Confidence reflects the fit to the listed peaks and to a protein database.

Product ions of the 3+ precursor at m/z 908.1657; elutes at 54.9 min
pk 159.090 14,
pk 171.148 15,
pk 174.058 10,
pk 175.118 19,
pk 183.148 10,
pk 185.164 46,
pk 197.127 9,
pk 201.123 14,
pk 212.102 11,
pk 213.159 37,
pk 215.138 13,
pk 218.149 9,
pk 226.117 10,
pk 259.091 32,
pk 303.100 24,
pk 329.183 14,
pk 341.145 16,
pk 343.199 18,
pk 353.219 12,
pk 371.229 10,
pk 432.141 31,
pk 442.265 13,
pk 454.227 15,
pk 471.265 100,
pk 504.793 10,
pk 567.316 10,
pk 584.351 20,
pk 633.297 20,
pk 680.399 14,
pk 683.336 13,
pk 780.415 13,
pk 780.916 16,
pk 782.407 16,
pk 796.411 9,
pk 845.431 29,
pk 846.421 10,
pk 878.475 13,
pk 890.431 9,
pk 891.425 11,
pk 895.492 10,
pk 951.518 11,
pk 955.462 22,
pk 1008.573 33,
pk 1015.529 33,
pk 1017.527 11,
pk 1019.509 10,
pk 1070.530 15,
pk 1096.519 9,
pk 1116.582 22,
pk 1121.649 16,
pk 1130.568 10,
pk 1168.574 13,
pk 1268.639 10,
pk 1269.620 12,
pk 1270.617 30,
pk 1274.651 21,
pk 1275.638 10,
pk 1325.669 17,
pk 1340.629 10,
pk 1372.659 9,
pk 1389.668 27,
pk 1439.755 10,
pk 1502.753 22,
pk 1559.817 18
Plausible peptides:
- IVTGAPNEILLVLDGTTGLNM[+15.9949]LPQAR (confidence 99%)
Mods: oxidation on M21; Calculated monoisotopic mass: 2721.4735 Da; Precursor mass error: +0.6 ppm; Explained intensity: 54%; Measured neutral mass: 2721.475 Da; Stretches of unproven order: I1-V2, T3-G4, P6-E8, G15-T16, G18-L19, N20-M21, P23-A25
Fragment assignments: 175.118 is y1; 185.164 is a2; 201.123 is int. VT; 212.102 is int. PN; 213.159 is b2; 226.117 is int. PQ; 329.183 is int. VTGA; 341.145 is int. PNE; 353.219 is b4-H2O; 371.229 is b4; 442.265 is b5; 454.227 is int. PNEI; 471.265 is y4; 567.316 is y5-NH3; 584.351 is y5; 680.399 is int. PNEILL; 782.407 is b8; 845.431 is y7; 878.475 is b9-NH3; 895.492 is b9; 1008.573 is b10; 1015.529 is y9; 1116.582 is y10; 1121.649 is b11; 1274.651 is y12; 1372.659 is y13-NH3; 1389.668 is y13; 1502.753 is y14

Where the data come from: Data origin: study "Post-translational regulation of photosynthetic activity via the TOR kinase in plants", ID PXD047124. Derived from Nicotiana benthamiana. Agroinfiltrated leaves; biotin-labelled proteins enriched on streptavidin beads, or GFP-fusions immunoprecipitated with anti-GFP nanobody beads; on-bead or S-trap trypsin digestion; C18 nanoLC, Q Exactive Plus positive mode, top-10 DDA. Experimental condition: material: leaf; treatment: biotin labelling; time: 30 min; extract: streptavidin enrichment of biotinylated proteins. The protease used was trypsin. Peptides were fragmented with HCD.